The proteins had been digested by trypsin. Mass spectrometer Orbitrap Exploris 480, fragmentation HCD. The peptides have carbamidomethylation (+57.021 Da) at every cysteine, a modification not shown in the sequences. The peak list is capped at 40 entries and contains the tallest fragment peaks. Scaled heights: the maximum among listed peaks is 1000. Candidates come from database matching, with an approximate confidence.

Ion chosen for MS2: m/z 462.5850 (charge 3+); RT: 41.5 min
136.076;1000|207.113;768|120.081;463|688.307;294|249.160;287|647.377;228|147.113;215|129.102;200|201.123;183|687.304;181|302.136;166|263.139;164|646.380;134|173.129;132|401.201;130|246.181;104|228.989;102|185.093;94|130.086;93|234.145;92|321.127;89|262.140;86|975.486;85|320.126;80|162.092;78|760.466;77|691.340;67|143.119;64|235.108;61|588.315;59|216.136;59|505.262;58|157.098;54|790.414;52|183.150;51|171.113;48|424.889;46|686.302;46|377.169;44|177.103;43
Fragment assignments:
  147.11 y1+ +K
  262.14 y2+ +D
  377.17 y3+ +D
  505.26 y4+ +K
  691.34 y5+ +W
  790.41 y6+ +V
  975.49 y8+ +GQ
  588.32 y10++ +SI
  424.89 y11+++ +P
  129.10 y1-H2O+
  130.09 y1-NH3+
  183.15 a2+
Plausible peptides:
  IPSIGQVWKDDK (very likely)
Molecular formula: C63H100N16O19
Monoisotopic mass: 1384.7351 Da
Precursor mass error: -1.4 ppm
Explained intensity: 17%
Cleavages seen: 9 of 11
Residues whose order the peaks leave open: S3-I4, G5-Q6